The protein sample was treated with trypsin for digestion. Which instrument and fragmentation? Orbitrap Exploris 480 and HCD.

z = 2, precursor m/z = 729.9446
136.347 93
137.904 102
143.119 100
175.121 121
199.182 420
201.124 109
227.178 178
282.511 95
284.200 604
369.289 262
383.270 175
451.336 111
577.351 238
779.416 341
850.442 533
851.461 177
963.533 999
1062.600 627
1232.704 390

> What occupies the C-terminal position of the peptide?
Arginine, symbol R.

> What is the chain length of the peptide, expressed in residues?
It contains 14 residues.

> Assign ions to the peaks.
ion	m/z
y(1) +R	175.121
y(5)	577.351
y(7) +SD	779.416
y(8) +A	850.442
y(9) +L	963.533
y(10) +V	1062.600
y(12) +GL	1232.704
b(2) +LL	227.178
b(3) +G	284.200
a(2)	199.182
int LGLV	383.270

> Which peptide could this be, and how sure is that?
LLGLVLASDLFAAR
Confidence in the match: 0.99

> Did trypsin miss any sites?
There are none.

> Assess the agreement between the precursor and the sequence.
The calculated m/z is 729.9376, so the error is +9.6 ppm.